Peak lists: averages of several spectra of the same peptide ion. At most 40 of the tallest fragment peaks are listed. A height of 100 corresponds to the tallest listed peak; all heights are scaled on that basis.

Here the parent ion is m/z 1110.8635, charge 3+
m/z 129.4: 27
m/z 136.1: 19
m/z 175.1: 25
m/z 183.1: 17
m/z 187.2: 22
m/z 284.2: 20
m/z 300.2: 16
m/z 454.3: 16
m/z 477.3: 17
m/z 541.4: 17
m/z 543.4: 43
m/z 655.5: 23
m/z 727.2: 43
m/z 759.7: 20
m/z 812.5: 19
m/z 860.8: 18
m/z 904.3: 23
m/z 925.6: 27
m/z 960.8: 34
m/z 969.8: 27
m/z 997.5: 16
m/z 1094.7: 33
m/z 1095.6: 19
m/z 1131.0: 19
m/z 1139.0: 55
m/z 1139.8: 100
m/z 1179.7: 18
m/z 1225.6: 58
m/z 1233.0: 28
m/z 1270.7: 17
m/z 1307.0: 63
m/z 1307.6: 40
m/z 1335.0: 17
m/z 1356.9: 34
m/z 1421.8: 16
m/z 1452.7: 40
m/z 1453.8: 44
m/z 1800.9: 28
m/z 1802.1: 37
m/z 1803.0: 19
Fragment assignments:
m/z 175.1: y1
m/z 543.4: y5
m/z 997.5: y9
m/z 1094.7: y10
m/z 1356.9: y12
m/z 1453.8: y13
m/z 860.8: y16++
m/z 904.3: y17++
m/z 960.8: y18++
m/z 300.2: b3-H2O
m/z 1270.7: y25++ or b26-H2O++
m/z 136.1: Imm-Y
m/z 1095.6: y10 isotope
Peptide candidates:
  ETSATATEGTYGVAALSGPIPN[Deamidated]FPSHDDSPALR (prob. 90%)
PTMs: deamidation on N22; Formula: C144H220N38O53; Monoisotopic mass: 3329.5688 Da; Matched intensity: 29%; Cleavages seen: 9 of 32

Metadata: Taxon: Zea mays. Fragmentation technique: HCD. The fragment scans are low resolution (about ±0.5 m/z).